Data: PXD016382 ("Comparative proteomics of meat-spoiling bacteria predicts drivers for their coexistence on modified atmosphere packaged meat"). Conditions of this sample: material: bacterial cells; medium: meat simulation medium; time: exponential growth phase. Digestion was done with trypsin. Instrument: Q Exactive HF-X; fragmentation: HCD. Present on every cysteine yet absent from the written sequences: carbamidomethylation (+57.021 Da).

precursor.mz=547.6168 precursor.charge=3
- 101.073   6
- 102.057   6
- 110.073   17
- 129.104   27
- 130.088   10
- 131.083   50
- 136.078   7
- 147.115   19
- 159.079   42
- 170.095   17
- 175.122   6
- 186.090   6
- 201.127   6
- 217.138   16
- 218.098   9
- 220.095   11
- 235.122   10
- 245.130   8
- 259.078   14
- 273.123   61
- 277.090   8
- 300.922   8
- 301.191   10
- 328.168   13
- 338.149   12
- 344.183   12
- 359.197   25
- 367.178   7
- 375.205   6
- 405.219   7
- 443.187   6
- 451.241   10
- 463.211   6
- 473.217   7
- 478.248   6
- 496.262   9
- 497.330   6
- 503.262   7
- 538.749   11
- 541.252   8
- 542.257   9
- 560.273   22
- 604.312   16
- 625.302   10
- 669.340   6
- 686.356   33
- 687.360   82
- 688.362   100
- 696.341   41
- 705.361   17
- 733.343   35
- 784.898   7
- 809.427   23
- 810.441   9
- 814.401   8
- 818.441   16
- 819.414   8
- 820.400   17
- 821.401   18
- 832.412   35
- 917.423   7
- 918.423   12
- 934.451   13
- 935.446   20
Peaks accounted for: a2 131.08, b2 159.08, y6 696.34, b8 832.41, b7 733.34, y1-H2O 129.10, y3 359.20, y7 809.43, y1 147.12, imm(H) 110.07, int(AEH) 338.15, y1-NH3 130.09, y5 625.30, y4 496.26, b8-H2O 814.40, b7++ 367.18, y7++ 405.22, imm(E) 102.06, y4-H2O 478.25
What it could be:
1) TGSKTEEVIAEHPDK | 99%
Elemental formula: C69H113N19O27
Monoisotopic mass: 1639.8053 Da
Bonds covered: 8 of 14
Protein: 6-phosphogluconate dehydrogenase, decarboxylating (gndA, A0AAW9K7Q2)
Position in protein: 35-49
Order not fixed by the main ion series: T1-G2, S3-E7, P13-D14